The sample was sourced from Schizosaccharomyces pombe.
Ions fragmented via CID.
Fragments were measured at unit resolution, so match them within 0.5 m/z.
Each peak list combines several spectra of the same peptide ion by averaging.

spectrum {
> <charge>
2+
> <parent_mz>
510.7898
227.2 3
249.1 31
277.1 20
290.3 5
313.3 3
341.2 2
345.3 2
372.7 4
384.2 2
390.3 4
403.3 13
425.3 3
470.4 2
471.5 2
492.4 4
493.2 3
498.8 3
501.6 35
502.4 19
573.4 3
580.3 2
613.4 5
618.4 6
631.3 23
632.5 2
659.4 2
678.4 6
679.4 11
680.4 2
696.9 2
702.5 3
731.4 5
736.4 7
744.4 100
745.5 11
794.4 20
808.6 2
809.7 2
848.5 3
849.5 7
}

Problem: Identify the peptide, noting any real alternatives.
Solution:
- YIIEVLDR (99%)

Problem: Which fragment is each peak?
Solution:
- 744.4: y6
- 501.6: p-H2O²⁺
- 249.1: a2
- 631.3: y5
- 277.1: b2
- 403.3: y3
- 745.5: y6 M+1
- 618.4: b5
- 290.3: y2
- 731.4: b6
- 613.4: y5-H2O
- 390.3: b3

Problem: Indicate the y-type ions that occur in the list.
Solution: y2, y3, y5 and y6.

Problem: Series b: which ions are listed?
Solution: b2, b3, b5 and b6.

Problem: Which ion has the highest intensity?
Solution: m/z 744.4, ion y6, the last 6 residues (IEVLDR), charge 1+.